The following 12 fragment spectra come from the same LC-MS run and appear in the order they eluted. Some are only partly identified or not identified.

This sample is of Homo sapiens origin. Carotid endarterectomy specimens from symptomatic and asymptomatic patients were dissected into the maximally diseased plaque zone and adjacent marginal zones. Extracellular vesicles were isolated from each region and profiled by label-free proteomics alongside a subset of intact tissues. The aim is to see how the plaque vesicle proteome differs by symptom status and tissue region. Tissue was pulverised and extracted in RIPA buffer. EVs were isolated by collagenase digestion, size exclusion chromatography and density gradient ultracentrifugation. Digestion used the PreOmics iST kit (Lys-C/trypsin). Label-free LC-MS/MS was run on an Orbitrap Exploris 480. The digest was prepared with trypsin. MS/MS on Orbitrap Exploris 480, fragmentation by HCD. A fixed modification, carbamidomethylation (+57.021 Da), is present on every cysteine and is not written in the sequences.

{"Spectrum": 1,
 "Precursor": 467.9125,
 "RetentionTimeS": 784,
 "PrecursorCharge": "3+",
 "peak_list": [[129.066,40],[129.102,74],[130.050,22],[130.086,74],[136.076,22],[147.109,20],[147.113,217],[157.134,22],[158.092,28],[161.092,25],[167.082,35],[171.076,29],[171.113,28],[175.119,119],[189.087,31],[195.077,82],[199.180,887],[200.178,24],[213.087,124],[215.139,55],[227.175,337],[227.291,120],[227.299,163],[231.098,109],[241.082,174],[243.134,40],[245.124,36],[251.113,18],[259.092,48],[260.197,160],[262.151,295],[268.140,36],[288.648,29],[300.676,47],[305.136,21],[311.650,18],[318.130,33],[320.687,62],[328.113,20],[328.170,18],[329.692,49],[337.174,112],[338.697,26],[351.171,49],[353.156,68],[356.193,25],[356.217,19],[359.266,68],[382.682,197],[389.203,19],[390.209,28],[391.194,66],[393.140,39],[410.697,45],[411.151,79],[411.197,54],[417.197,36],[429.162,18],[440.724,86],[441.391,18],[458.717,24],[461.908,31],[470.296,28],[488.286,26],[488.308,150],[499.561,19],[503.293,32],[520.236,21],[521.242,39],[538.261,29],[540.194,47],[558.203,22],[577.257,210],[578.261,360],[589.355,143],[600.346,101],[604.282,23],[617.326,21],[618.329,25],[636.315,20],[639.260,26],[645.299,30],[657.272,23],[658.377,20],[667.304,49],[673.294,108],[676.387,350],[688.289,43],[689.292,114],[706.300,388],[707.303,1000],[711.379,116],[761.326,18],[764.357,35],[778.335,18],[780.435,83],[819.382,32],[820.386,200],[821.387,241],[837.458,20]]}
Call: HSQPATPT(-h2o)PLQSR (long shot, 30%); else HSQPAT(-h2o)PTPLQSR (long shot, 10%)
Explained peaks (top candidate): y1+ at 175.12 | y2+ at 262.15 | y3+ at 390.21 | y4+ at 503.29 | y5+ at 600.35 | y5++ at 300.68 | y7+ at 780.44 | b3+ at 353.16 | b5+ at 521.24 | b6++ at 311.65 | y1-NH3+ at 158.09 | y2-NH3+ at 245.12 | b6-H2O+ at 604.28 | b7-H2O++ at 351.17 | prec-H2O+++ at 461.91

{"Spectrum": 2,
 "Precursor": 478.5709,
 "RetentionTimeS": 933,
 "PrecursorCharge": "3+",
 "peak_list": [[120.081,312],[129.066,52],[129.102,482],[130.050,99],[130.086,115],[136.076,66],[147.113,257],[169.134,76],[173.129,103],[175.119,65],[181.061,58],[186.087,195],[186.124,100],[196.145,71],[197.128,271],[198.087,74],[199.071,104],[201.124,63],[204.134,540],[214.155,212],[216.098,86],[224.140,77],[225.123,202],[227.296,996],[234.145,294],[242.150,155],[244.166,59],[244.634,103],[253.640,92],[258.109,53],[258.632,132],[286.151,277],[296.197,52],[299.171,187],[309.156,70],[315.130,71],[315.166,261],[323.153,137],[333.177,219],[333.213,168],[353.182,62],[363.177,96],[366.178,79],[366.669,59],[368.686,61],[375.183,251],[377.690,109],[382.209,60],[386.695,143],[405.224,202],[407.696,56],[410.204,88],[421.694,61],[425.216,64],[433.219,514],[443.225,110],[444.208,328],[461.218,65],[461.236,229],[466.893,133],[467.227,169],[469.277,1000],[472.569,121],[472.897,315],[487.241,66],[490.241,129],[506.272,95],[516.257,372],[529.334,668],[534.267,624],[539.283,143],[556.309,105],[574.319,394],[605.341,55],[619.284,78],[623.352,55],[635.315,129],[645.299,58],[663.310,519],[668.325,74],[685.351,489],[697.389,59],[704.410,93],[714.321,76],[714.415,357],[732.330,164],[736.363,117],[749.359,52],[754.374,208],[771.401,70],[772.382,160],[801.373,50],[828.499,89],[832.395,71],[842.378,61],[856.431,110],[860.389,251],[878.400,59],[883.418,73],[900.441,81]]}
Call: REFTES(-h2o)QLQEGK (likely, 80%); else REFTE(-h2o)SQLQEGK (long shot, 5%)
Protein match: Transgelin (TAGLN, Q01995)
Explained peaks (top candidate): y1+ at 147.11 | y2+ at 204.13 | y3+ at 333.18 | y4+ at 461.24 | y5+ at 574.32 | y7+ at 771.40 | y8+ at 900.44 | b2+ at 286.15 | b3+ at 433.22 | b4+ at 534.27 | b5+ at 663.31 | b6+ at 732.33 | b6++ at 366.67 | b7+ at 860.39 | b8++ at 487.24 | y1-H2O+ at 129.10 | y1-NH3+ at 130.09 | y2-H2O+ at 186.12 | y3-H2O+ at 315.17 | y4-H2O+ at 443.23 | y4-NH3+ at 444.21 | y5-H2O+ at 556.31 | y6-NH3+ at 685.35 | y7-NH3+ at 754.37 | y7-NH3++ at 377.69 | y8-NH3+ at 883.42 | b4-H2O+ at 516.26 | b4-H2O++ at 258.63 | b5-H2O+ at 645.30 | b5-H2O++ at 323.15 | b6-H2O+ at 714.32 | b7-H2O+ at 842.38 | b7-H2O++ at 421.69 | a3+ at 405.22 | a4+ at 506.27 | a5+ at 635.32 | a7+ at 832.40 | prec-H2O+++ at 472.57 | prec-NH3+++ at 472.90 | ES(-h2o)-H2O internal at 181.06 | S(-h2o)Q internal at 198.09 | ES(-h2o) internal at 199.07 | QL-CO internal at 214.16 | QL internal at 242.15 | QE internal at 258.11 | QEG internal at 315.13 | immonium F at 120.08

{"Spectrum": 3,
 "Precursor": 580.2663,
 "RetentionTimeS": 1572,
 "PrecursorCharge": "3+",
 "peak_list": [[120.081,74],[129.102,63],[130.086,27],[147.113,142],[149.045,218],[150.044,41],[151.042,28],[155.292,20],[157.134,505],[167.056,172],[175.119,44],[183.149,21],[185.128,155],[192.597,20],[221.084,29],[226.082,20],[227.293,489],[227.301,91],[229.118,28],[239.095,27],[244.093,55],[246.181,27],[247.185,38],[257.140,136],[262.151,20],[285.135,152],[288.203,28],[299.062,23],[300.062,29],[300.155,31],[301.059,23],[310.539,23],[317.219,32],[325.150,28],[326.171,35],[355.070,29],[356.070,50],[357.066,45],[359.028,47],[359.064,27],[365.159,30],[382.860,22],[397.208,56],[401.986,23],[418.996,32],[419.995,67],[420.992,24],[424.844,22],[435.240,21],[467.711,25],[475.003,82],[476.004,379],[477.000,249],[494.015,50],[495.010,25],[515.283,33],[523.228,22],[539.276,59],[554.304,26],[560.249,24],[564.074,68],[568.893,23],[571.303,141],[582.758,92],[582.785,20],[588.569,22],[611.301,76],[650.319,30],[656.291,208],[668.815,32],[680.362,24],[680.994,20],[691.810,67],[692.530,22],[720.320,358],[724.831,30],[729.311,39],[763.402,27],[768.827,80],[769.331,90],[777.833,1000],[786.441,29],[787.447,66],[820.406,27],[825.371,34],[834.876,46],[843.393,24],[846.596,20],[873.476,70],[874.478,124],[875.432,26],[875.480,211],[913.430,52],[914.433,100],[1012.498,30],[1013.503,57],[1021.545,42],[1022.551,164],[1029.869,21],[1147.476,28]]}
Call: ALDGAFTEEN(deam)RAQCR (likely, 65%); else ALDGAFTEENRAQ(deam)CR (long shot, 25%)
Protein match: Talin-1 (TLN1, Q9Y490)
Explained peaks (top candidate): y1+ at 175.12 | y7++ at 467.71 | y9++ at 582.76 | y10++ at 656.29 | y11++ at 691.81 | y12++ at 720.32 | y13++ at 777.83 | b2+ at 185.13 | b3+ at 300.16 | y8-H2O++ at 523.23 | y9-NH3+ at 1147.48 | y13-H2O++ at 768.83 | y14-H2O++ at 825.37 | a2+ at 157.13 | DGA internal at 244.09 | immonium F at 120.08 | y13-H2O++ 13C at 769.33

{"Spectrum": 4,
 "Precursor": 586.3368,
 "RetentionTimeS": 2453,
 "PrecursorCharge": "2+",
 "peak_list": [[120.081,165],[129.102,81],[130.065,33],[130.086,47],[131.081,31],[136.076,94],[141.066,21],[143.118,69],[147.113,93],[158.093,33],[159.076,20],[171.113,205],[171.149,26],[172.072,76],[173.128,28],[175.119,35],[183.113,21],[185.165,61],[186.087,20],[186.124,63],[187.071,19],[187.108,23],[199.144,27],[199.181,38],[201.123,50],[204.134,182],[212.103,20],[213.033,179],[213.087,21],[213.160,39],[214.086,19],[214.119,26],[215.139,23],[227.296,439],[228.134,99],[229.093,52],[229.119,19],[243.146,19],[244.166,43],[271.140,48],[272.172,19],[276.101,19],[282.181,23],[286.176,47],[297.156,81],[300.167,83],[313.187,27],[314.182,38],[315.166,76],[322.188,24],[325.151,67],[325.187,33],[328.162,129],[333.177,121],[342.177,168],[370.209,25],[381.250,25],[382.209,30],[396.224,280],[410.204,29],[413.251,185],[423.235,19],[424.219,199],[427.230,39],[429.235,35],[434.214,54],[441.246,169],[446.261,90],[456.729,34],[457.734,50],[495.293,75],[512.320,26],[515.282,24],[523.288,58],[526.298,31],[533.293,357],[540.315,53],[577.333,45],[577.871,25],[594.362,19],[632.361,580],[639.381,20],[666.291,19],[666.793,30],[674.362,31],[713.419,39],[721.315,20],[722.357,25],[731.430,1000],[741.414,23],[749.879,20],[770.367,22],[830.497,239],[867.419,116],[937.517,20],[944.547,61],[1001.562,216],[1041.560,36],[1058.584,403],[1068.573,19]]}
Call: LGGNVVVSLEGK (near certain, 99%)
Mass error: -1.5 ppm; Protein match: Cofilin-2 (CFL2, Q9Y281)
Explained peaks: y1+ at 147.11 | y2+ at 204.13 | y3+ at 333.18 | y4+ at 446.26 | y5+ at 533.29 | y6+ at 632.36 | y7+ at 731.43 | y8+ at 830.50 | y9+ at 944.55 | y10+ at 1001.56 | y11+ at 1058.58 | b2+ at 171.11 | b3+ at 228.13 | b4+ at 342.18 | b5+ at 441.25 | b6+ at 540.32 | b7+ at 639.38 | y1-H2O+ at 129.10 | y1-NH3+ at 130.09 | y2-H2O+ at 186.12 | y2-NH3+ at 187.11 | y3-H2O+ at 315.17 | y4-NH3+ at 429.24 | y5-H2O+ at 515.28 | y7-H2O+ at 713.42 | y11-NH3+ at 1041.56 | b4-NH3+ at 325.15 | b5-H2O+ at 423.24 | b5-NH3+ at 424.22 | b6-NH3+ at 523.29 | a2+ at 143.12 | a4+ at 314.18 | a5+ at 413.25 | a6+ at 512.32 | prec-H2O++ at 577.33 | EG-CO internal at 159.08 | VV-CO internal at 171.15 | GN internal at 172.07 | SL-CO internal at 173.13 | SL-H2O internal at 183.11 | EG internal at 187.07 | VV internal at 199.14 | SL internal at 201.12 | NV internal at 214.12 | GGN internal at 229.09 | GNV internal at 271.14 | VVS internal at 286.18 | NVV internal at 313.19 | GGNV internal at 328.16 | GNVV internal at 370.21

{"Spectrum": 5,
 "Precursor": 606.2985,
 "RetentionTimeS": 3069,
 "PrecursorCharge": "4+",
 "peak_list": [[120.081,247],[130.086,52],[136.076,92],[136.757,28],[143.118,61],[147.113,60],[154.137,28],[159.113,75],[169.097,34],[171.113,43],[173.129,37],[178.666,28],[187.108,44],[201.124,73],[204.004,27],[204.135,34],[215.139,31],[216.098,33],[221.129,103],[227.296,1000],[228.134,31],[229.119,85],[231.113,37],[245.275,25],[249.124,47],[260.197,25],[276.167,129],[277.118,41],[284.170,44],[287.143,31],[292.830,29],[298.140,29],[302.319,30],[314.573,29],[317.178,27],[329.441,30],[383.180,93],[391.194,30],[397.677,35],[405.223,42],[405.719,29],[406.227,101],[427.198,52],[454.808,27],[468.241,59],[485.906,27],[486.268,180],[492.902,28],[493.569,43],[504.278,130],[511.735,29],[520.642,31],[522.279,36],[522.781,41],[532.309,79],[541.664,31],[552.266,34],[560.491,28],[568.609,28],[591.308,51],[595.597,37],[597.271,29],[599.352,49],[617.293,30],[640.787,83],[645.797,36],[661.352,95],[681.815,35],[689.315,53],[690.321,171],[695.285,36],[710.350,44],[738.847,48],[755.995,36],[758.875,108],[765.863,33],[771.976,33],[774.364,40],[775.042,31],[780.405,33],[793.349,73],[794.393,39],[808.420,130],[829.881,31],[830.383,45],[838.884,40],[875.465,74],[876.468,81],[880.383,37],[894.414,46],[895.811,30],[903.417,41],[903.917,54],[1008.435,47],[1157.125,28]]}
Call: VSGQGLHEGHTFEPAE(-h2o)FIIDTR (likely, 65%); else VSGQGLHEGHTFEPAEFIID(-h2o)TR (long shot, 15%)
Explained peaks (top candidate): y2+ at 276.17 | y3+ at 391.19 | y4+ at 504.28 | y7+ at 875.47 | y9++ at 522.28 | y21+++ at 775.04 | b2+ at 187.11 | b11++ at 552.27 | b13++ at 690.32 | b14++ at 738.85 | b14+++ at 492.90 | b15++ at 774.36 | b16++ at 829.88 | b17++ at 903.42 | y4-H2O+ at 486.27 | y5-H2O+ at 599.35 | b2-H2O+ at 169.10 | b12-NH3++ at 617.29 | b13-NH3++ at 681.82 | b17-H2O++ at 894.41 | a2+ at 159.11 | EPA internal at 298.14 | PAE(-h2o)F internal at 427.20 | immonium F at 120.08 | y9++ 13C at 522.78 | b16++ 13C at 830.38 | y7+ 13C at 876.47 | b17++ 13C at 903.92

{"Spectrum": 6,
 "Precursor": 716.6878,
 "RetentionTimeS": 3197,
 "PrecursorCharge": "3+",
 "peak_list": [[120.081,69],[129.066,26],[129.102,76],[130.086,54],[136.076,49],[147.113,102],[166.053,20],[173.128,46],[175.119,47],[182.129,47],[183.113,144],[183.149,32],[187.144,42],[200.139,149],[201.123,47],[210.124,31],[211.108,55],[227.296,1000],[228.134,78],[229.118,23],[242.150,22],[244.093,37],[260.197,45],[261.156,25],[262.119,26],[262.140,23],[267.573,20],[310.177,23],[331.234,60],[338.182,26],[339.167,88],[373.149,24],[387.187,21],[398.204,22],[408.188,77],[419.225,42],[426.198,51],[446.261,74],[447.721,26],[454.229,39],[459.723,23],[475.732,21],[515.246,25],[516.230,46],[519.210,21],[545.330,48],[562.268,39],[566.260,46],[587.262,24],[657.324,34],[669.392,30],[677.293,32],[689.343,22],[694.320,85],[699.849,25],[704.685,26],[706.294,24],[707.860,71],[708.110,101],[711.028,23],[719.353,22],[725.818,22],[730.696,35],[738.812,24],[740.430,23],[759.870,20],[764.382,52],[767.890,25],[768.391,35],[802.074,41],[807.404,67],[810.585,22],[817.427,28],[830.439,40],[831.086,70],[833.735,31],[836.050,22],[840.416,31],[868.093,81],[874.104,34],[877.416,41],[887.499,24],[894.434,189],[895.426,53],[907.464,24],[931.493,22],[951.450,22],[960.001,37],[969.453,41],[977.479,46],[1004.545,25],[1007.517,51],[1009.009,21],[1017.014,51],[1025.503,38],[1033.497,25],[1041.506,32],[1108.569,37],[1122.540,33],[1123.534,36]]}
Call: LGTDQPLDQ(deam)ATISLQM(ox)GTNK (toss-up, 55%); else LGTDQ(deam)PLDQATISLQM(ox)GTNK (toss-up, 45%)
Protein match: Calponin-1 (CNN1, P51911)
Explained peaks (top candidate): y1+ at 147.11 | y2+ at 261.16 | y4+ at 419.23 | y5+ at 566.26 | y6+ at 694.32 | y7+ at 807.40 | y8+ at 894.43 | y8++ at 447.72 | y9+ at 1007.52 | y10+ at 1108.57 | b4+ at 387.19 | b5+ at 515.25 | b8+ at 840.42 | b9+ at 969.45 | y1-H2O+ at 129.10 | y1-NH3+ at 130.09 | y6-NH3+ at 677.29 | y8-CH4SO+ at 830.44 | y8-NH3+ at 877.42 | y14-H2O++ at 759.87 | b9-H2O+ at 951.45 | b11-H2O+ at 1123.53

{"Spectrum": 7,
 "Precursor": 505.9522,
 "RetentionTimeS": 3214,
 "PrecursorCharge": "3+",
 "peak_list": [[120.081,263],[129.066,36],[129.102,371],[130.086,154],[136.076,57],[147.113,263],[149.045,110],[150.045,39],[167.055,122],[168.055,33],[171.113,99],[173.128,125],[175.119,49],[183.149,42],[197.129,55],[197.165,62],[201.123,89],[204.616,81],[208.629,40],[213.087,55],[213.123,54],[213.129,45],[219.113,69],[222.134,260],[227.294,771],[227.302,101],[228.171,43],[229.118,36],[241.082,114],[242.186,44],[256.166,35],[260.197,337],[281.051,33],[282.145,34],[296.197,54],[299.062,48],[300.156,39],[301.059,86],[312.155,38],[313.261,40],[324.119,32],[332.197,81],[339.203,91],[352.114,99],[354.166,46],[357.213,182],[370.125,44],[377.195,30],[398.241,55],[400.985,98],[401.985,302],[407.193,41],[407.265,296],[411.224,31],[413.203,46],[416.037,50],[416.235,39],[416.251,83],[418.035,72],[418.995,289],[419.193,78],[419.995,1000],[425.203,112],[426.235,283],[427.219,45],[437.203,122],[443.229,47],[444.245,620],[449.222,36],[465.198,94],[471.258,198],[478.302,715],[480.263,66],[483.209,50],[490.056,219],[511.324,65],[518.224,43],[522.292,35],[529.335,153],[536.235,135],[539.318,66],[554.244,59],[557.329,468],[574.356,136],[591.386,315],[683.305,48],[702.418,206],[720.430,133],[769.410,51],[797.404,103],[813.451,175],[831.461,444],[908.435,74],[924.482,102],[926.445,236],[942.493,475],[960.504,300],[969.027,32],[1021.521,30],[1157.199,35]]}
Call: KVESLQE(-h2o)EIAFLK (toss-up, 50%); else KVESLQEE(-h2o)IAFLK (long shot, 35%)
Protein match: Vimentin (VIM, P08670)
Explained peaks (top candidate): y1+ at 147.11 | y2+ at 260.20 | y3+ at 407.27 | y4+ at 478.30 | y5+ at 591.39 | y5++ at 296.20 | y6+ at 720.43 | y7+ at 831.46 | y7++ at 416.24 | y8++ at 480.26 | b2+ at 228.17 | b3+ at 357.21 | b4+ at 444.25 | b5+ at 557.33 | y1-H2O+ at 129.10 | y1-NH3+ at 130.09 | y2-H2O+ at 242.19 | y5-NH3+ at 574.36 | y6-H2O+ at 702.42 | y7-H2O+ at 813.45 | y8-NH3+ at 942.49 | y8-H2O++ at 471.26 | b3-H2O+ at 339.20 | b4-H2O+ at 426.24 | b4-NH3+ at 427.22 | b5-H2O+ at 539.32 | b8-NH3+ at 908.44 | b9-NH3+ at 1021.52 | a4+ at 416.25 | a5+ at 529.34 | SL-CO internal at 173.13 | SL internal at 201.12 | E(-h2o)E-CO internal at 213.09 | AF internal at 219.11 | VE internal at 229.12 | E(-h2o)E internal at 241.08 | IAF internal at 332.20 | E(-h2o)EI internal at 354.17 | E(-h2o)EIA internal at 425.20 | immonium F at 120.08

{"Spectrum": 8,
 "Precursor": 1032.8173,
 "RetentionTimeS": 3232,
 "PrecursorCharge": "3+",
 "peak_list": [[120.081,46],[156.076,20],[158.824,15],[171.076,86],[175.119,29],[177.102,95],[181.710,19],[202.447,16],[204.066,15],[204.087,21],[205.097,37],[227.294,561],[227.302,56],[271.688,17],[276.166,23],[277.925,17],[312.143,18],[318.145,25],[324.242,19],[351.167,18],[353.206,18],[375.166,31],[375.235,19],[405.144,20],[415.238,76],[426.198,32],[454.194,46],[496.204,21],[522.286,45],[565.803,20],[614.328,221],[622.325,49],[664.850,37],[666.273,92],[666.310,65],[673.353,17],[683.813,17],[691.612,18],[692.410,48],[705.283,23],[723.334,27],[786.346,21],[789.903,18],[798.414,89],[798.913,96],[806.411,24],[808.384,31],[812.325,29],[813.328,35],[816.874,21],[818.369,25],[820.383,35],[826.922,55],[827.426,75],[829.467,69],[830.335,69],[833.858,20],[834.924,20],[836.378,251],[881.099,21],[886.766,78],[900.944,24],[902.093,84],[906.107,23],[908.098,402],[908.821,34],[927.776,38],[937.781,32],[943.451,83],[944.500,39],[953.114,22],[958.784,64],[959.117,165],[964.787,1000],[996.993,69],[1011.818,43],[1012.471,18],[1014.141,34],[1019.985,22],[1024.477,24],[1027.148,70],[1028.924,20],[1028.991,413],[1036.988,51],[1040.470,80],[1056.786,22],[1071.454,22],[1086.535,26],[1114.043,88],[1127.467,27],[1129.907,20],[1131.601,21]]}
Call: GFP(ox)GP(ox)P(ox)GPDGLP(ox)GSM(ox)GPP(ox)GTPSVDHGFLVTR (toss-up, 60%)
Explained peaks: y1+ at 175.12 | y2+ at 276.17 | y3+ at 375.24 | y6+ at 692.41 | y7+ at 829.47 | y7++ at 415.24 | y8+ at 944.50 | y9++ at 522.29 | y10++ at 565.80 | y11++ at 614.33 | y12++ at 664.85 | y15++ at 798.41 | y16++ at 826.92 | y20++ at 1028.99 | y22++ at 1114.04 | y29+++ at 964.79 | b2+ at 205.10 | b3+ at 318.15 | b4+ at 375.17 | b11+ at 1040.47 | y15-NH3++ at 789.90 | y20-CH4SO++ at 996.99 | y20-H2O++ at 1019.99 | a2+ at 177.10 | a11+ at 1012.47 | prec-NH3+++ at 1027.15 | P(ox)GSM(ox) internal at 405.14 | P(ox)GP(ox)P(ox)G internal at 454.19 | P(ox)P(ox)GPD internal at 496.20 | immonium F at 120.08 | y15++ 13C at 798.91 | y16++ 13C at 827.43

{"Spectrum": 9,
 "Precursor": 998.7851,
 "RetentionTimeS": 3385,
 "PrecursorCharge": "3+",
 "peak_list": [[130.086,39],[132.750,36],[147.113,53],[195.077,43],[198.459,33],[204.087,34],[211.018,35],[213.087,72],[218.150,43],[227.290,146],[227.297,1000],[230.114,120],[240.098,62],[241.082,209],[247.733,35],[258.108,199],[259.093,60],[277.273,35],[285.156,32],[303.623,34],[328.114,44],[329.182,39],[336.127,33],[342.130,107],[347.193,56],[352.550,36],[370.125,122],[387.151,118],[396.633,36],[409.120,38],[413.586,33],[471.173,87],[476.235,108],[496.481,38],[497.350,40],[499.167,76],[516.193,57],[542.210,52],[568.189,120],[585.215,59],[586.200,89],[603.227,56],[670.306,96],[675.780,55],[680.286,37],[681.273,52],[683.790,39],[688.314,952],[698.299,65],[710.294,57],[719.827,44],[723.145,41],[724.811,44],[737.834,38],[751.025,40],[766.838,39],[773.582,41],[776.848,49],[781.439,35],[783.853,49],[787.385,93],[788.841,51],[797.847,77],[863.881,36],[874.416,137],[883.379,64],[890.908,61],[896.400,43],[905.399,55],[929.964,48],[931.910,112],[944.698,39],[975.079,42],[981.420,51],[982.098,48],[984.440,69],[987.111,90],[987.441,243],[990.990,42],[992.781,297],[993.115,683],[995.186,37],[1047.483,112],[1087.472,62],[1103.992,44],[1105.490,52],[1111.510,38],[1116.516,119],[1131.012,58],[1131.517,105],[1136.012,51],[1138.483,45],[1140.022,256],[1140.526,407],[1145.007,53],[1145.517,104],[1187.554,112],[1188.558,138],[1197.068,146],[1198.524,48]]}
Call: QEEESLGQVTDQVEVNAQNSVPDEEAK plus a sodium ion in place of a proton (+21.982 Da), site not determined (very likely, 90%)
Protein match: Caldesmon (CALD1, Q05682)
Explained peaks: y1+ at 147.11 | y2+ at 218.15 | y3+ at 347.19 | y4+ at 476.24 | y6+ at 688.31 | y7+ at 787.39 | y8+ at 874.42 | y10+ at 1116.52 | y11+ at 1187.55 | y19++ at 1047.48 | y20++ at 1111.51 | y21++ at 1140.02 | b2+ at 258.11 | b3+ at 387.15 | b4+ at 516.19 | b5+ at 603.23 | y1-NH3+ at 130.09 | y3-H2O+ at 329.18 | y6-H2O+ at 670.31 | y21-H2O++ at 1131.01 | y21-NH3++ at 1131.52 | b2-H2O+ at 240.10 | b2-NH3+ at 241.08 | b3-NH3+ at 370.13 | b4-NH3+ at 499.17 | b5-H2O+ at 585.22 | b5-NH3+ at 586.20 | b6-H2O+ at 698.30 | b8-H2O+ at 883.38 | a2+ at 230.11 | prec-H2O+++ at 992.78 | prec-NH3+++ at 993.12 | PD internal at 213.09 | EE internal at 259.09 | GQV internal at 285.16 | PDE internal at 342.13 | PDEE internal at 471.17 | PDEEA internal at 542.21 | y21++ 13C at 1140.53 | y11+ 13C at 1188.56

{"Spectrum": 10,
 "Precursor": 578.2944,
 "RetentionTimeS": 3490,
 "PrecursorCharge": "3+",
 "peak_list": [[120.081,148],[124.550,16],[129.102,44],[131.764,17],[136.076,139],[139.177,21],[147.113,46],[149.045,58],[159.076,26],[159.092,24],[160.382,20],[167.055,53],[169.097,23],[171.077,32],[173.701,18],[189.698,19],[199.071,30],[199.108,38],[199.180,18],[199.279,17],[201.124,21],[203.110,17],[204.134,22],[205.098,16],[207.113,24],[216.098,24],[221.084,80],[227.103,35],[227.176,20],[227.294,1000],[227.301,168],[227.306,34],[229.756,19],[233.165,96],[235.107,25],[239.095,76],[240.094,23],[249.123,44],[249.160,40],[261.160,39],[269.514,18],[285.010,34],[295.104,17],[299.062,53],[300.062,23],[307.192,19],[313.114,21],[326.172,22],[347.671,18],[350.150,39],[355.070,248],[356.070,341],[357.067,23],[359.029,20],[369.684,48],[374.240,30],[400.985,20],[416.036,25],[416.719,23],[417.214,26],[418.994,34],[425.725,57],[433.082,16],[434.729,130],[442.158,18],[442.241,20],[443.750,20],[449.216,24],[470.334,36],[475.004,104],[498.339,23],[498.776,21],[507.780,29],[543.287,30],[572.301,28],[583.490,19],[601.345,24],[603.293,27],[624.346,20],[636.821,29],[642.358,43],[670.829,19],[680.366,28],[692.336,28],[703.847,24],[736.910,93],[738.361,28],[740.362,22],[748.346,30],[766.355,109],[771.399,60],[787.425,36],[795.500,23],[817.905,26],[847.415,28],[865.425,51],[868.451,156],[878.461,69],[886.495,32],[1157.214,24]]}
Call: TFS(-h2o)VWYVPEVTGTHK (likely, 80%)
Explained peaks: y1+ at 147.11 | y4+ at 442.24 | y5+ at 543.29 | y6+ at 642.36 | y7+ at 771.40 | y8+ at 868.45 | y8++ at 434.73 | b2+ at 249.12 | b4+ at 417.21 | b5+ at 603.29 | b6+ at 766.36 | b7+ at 865.43 | y1-H2O+ at 129.10 | y6-H2O+ at 624.35 | y8-H2O++ at 425.73 | b6-H2O+ at 748.35 | b7-H2O+ at 847.42 | a6+ at 738.36 | VPE internal at 326.17 | VWY internal at 449.22 | immonium F at 120.08 | immonium Y at 136.08 | immonium W at 159.09

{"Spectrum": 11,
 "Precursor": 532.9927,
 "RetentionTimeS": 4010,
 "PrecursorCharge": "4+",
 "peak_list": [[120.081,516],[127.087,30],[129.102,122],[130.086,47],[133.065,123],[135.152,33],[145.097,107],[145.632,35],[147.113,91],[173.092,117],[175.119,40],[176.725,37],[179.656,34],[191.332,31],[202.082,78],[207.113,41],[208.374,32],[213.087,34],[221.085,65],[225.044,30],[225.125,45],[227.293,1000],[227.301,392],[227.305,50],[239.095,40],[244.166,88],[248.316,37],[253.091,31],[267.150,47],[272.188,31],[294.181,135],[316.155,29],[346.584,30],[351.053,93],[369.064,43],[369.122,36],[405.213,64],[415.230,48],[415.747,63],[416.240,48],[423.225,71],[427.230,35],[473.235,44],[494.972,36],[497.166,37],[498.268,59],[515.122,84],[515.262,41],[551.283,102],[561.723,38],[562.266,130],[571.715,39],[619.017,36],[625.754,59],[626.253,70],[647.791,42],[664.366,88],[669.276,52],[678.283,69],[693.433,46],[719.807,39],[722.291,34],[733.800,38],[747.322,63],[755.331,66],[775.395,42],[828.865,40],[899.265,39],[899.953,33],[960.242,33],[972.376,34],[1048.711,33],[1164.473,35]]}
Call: ATSNVFAMFDQSQIQEFK + a potassium ion in place of a proton (+37.956 Da) (site open) (very likely, 90%)
Explained peaks: y1+ at 147.11 | y2+ at 294.18 | y3+ at 423.23 | y4+ at 551.28 | y5+ at 664.37 | y11++ at 719.81 | y12++ at 755.33 | y13++ at 828.87 | b2+ at 173.09 | b5+ at 473.24 | y1-H2O+ at 129.10 | y1-NH3+ at 130.09 | y3-H2O+ at 405.21 | y6-NH3+ at 775.40 | a2+ at 145.10 | immonium F at 120.08

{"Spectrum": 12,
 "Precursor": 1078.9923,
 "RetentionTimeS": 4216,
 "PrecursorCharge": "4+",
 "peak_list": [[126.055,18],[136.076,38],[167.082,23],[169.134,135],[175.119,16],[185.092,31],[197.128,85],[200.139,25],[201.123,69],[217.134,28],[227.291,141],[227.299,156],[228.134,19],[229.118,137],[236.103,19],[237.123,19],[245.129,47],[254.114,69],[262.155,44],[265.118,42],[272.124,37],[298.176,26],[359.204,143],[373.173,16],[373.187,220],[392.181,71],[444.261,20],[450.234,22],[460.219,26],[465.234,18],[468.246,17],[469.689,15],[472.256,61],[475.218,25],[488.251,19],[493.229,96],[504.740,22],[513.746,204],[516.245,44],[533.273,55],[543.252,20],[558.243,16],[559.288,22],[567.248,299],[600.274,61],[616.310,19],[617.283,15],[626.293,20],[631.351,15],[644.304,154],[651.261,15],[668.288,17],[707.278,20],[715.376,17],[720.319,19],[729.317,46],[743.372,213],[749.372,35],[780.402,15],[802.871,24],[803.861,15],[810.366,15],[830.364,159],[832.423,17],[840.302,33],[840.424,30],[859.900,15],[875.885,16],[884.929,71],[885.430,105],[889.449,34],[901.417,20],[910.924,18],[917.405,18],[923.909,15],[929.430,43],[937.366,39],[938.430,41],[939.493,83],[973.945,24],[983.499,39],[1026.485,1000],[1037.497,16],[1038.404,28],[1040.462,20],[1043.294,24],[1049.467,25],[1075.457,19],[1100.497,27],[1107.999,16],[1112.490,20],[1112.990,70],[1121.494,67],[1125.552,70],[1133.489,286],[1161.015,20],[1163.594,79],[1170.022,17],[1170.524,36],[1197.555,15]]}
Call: none found